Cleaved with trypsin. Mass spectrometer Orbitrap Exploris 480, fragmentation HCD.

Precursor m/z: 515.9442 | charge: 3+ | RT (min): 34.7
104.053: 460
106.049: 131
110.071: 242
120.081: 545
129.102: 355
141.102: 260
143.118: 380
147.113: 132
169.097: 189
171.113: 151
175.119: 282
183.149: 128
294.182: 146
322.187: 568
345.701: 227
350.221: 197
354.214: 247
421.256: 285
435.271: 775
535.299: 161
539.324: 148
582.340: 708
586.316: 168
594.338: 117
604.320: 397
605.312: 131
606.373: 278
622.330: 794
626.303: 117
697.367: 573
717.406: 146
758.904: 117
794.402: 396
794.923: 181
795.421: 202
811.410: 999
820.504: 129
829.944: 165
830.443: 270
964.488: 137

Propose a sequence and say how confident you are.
{"VLHANSLNDFLFR": "99%"}

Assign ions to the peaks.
{"110.071": "imm. H", "120.081": "imm. F", "175.119": "y1", "322.187": "y2", "350.221": "b3", "421.256": "b4", "435.271": "y3", "535.299": "b5", "582.340": "y4", "594.338": "a6", "604.320": "b6-H2O", "622.330": "b6", "697.367": "y5", "717.406": "b7-H2O", "811.410": "y6", "964.488": "b9"}

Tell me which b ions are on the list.
b3, b4, b5, b6 and b9.

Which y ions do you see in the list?
y1, y2, y3, y4, y5 and y6.